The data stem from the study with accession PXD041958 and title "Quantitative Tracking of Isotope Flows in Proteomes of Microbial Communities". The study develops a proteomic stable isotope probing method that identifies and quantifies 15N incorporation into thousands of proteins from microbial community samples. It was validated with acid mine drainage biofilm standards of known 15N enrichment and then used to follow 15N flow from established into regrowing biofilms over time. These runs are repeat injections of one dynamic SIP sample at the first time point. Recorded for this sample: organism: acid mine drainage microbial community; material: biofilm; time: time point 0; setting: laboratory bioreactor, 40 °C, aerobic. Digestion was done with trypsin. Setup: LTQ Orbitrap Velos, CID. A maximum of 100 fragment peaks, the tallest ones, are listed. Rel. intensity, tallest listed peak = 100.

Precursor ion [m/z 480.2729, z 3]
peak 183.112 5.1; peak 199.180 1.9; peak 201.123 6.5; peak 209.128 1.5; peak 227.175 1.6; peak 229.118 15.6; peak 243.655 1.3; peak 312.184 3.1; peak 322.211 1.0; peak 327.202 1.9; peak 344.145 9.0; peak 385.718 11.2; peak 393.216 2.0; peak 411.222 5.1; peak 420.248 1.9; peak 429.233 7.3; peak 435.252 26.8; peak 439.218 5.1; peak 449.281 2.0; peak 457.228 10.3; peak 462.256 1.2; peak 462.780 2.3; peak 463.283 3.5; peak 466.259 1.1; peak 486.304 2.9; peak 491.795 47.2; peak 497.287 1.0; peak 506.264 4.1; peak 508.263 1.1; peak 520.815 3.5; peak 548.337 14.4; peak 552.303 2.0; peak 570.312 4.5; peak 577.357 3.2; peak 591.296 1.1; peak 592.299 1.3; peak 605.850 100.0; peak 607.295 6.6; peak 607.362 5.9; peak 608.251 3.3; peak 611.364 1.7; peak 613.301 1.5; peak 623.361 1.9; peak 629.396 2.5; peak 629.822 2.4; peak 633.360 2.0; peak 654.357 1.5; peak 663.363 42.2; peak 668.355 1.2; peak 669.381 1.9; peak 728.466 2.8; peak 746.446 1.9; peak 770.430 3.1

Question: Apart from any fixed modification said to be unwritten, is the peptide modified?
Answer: Nope.

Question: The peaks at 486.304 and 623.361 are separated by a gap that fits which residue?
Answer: The gap is 137.057, which matches histidine (H), residue mass 137.059.

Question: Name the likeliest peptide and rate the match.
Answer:
1. IDDIIVFHPLTR	almost certain, 99%

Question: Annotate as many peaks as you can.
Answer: 199.180 = int II-CO | 201.123 = a2 | 227.175 = int II | 229.118 = b2 | 243.655 = y4++ | 312.184 = y5++ | 344.145 = b3 | 385.718 = y6++ | 429.233 = a4 | 435.252 = y7++ | 439.218 = b4-H2O | 457.228 = b4 | 486.304 = y4 | 491.795 = y8++ | 497.287 = int IVFH | 548.337 = y9++ | 552.303 = b5-H2O | 570.312 = b5 | 605.850 = y10++ | 623.361 = y5 | 654.357 = y11-H2O++ | 663.363 = y11++ | 669.381 = b6 | 770.430 = y6